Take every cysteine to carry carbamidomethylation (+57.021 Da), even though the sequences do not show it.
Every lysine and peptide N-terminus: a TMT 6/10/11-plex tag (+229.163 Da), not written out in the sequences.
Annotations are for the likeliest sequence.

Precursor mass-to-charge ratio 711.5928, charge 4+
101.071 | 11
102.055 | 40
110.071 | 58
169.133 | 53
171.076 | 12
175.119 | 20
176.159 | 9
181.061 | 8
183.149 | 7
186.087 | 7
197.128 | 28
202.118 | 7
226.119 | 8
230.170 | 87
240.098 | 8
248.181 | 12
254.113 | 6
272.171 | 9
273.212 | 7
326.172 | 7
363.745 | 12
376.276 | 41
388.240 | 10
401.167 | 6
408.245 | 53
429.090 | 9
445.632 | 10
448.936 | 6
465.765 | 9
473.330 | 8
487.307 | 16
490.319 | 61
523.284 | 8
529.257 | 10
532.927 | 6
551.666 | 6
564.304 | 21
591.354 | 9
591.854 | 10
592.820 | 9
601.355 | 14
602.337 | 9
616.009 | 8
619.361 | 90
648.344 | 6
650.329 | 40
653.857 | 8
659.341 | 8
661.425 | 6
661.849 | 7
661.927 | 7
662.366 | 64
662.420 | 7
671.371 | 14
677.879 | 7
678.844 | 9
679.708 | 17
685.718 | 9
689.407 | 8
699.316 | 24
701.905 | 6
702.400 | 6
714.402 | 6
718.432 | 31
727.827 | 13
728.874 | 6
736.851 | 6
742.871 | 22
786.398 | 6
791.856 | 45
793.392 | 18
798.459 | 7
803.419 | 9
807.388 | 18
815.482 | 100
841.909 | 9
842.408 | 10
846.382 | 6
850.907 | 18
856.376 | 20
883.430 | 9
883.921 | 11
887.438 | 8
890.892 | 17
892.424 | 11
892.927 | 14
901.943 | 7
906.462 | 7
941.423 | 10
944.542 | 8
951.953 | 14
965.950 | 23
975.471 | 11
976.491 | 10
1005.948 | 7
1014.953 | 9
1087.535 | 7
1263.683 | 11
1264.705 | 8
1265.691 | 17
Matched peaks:
mz,ion
815.482,y5
619.361,y3
230.170,whole tag
490.319,y2
408.245,y5(2+)
169.133,internal-PV-28
791.856,b13(2+)
376.276,y1
650.329,b11-98(2+)
102.055,imm. E
718.432,y4
197.128,internal-PV
699.316,b11(2+)
965.950,b17-98(2+)
742.871,b13-98(2+)
564.304,b9-98(2+)
856.376,b14(2+)
807.388,b14-98(2+)
850.907,b15-98(2+)
890.892,b15-18(2+)
487.307,b3
601.355,y3-18
727.827,b12(2+)
101.071,imm. Q
388.240,b2
592.820,b10-98(2+)
678.844,b12-98(2+)
465.765,b7(2+)
602.337,y3-17
523.284,y7(2+)
326.172,internal-EPV
798.459,y5-17
186.087,internal-GQ
Proposed peptide: GTVTGERQS(ph)GDGQESTEPVENK
Confidence: 55%
Other contenders: GTVT(ph)GERQSGDGQESTEPVENK, probability 40%
Localization is not certain.
Protein's organism: Rattus norvegicus

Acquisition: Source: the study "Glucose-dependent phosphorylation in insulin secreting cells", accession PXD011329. organism=Rattus norvegicus. Sample details: strain: INS-1E; material: cell lysate; medium: Krebs-Ringer bicarbonate HEPES buffer; extract: TiO2 phosphopeptide-enriched; multiplexed conditions: high glucose 16.7 mM and low glucose 2.5 mM at 5, 30 and 60 min. Proteins were cut into peptides with trypsin. The mass spectrometer used for acquisition was LTQ Orbitrap Elite.